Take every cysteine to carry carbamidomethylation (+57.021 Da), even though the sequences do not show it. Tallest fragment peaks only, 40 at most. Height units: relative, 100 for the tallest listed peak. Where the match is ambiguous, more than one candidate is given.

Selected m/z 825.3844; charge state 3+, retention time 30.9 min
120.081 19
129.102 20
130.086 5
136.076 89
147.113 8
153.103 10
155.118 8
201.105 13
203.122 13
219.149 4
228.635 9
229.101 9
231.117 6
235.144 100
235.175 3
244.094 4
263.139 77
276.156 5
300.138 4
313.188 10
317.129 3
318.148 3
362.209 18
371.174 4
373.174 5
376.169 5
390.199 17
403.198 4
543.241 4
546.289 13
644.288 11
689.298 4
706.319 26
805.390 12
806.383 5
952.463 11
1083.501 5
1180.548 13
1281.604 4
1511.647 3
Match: YVVMSAPSKDDTPMFVCGVNEK
P(correct): 99%
Modified residues: only the fixed ones
Elemental formula: C107H168N26O35S3
Precursor mass error: -0.6 ppm
Explained intensity: 93%
Backbone bonds with an ion: 13 of 21
Peak identities:
147.11: y(1)+
276.16: y(2)+
390.20: y(3)+
546.29: y(5)+
706.32: y(6)+
805.39: y(7)+
403.20: y(7)++
952.46: y(8)+
1083.50: y(9)+
1180.55: y(10)+
1281.60: y(11)+
1511.65: y(13)+
263.14: b(2)+
362.21: b(3)+
129.10: y(1)-H2O+
130.09: y(1)-NH3+
373.17: y(3)-NH3+
689.30: y(6)-NH3+
235.14: a(2)+
201.11: internal PM-CO
203.12: internal VM-CO
229.10: internal PM
231.12: internal VM
244.09: internal NE
300.14: internal VMS-H2O
313.19: internal PSK
317.13: internal VCG
318.15: internal VMS
376.17: internal PMF
543.24: internal PSKDD
644.29: internal PSKDDT
120.08: imm F
136.08: imm Y

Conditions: Proteolytic enzyme: trypsin. Fragmentation was carried out by HCD, with Q Exactive HF as the instrument.